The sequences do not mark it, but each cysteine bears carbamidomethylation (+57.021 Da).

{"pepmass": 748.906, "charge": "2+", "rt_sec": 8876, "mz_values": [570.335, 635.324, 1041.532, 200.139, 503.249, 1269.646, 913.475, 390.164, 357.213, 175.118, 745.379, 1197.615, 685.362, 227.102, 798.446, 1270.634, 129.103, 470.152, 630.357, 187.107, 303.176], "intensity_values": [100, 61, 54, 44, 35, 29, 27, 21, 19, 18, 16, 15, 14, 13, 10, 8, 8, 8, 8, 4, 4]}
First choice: VSLGVQDLDPAVQR
Estimated confidence: secure, 99%
Chemical formula: C64H109N19O22
Monoisotopic mass: 1495.7995 Da
Share of listed intensity explained: 51%
Backbone bonds with an ion: 10 of 13
Protein: Coproporphyrinogen-III oxidase (hemN, Q88F35)
Protein positions: 171-184
Observed mass: 1495.797 Da
Fragment annotation: y1 at 175.118 | b2 at 187.107 | y2 at 303.176 | b4 at 357.213 | y5 at 570.335 | y6 at 685.362 | y7 at 798.446 | y8 at 913.475 | y9 at 1041.532 | y11 at 1197.615

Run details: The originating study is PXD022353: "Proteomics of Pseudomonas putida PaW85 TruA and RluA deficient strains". Sample species: Pseudomonas putida KT2440. Experimental condition: strain: PaW85 (KT2440 isogenic); material: whole cells; genotype: rluA deletion; medium: M9 glucose + casamino acids; time: mid-log phase. Cleavage enzyme: trypsin. Spectra from LTQ Orbitrap XL.